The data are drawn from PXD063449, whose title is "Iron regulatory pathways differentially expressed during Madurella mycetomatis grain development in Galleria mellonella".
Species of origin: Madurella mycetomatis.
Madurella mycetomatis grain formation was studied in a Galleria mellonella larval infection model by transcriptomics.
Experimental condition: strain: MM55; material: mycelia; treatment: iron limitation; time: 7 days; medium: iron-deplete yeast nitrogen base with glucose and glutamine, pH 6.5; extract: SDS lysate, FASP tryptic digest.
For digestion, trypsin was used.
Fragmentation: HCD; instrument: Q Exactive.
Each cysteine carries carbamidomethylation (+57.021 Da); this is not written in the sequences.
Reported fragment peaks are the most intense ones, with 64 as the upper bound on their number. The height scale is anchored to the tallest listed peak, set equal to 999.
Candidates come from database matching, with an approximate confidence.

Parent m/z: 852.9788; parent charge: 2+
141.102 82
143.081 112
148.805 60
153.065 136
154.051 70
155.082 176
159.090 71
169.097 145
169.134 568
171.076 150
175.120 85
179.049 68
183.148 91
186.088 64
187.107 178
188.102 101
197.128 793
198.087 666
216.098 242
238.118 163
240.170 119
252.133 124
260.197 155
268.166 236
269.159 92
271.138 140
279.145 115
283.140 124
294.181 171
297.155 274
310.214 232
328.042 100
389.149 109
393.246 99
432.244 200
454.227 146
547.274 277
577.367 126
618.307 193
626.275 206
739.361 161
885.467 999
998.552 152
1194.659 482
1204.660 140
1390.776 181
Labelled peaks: 260.197 = y2; 432.244 = y4; 547.274 = y5; 618.307 = y6; 885.467 = y9; 998.552 = y10; 1194.659 = y12; 1390.776 = y14; 216.098 = b2; 198.087 = b2-H2O; 297.155 = b3-H2O; 188.102 = a2; 141.102 = int PA-CO; 169.097 = int PA; 169.134 = int VP-CO; 197.128 = int VP; 268.166 = int PAV; 294.181 = int PVP; 310.214 = int PVL; 454.227 = int PAVAN(deam); 577.367 = int PVLPAV
Peptide call: NTVPVPVLPAVAN(deam)GDIK
P(correct): 0.99
Mods: deamidation on N13
Precursor mass error: -1.6 ppm
Bonds covered: 9 of 16
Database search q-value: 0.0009
Source protein: Vacuolar-sorting protein SNF7 (MMYC01_206893, A0A175VYS7)
Species: Madurella mycetomatis
Precursor neutral mass: 1703.943 Da
Order taken from the database: N1-T2, P4-V5, P6-V7, P9-V11, G14-D15, I16-K17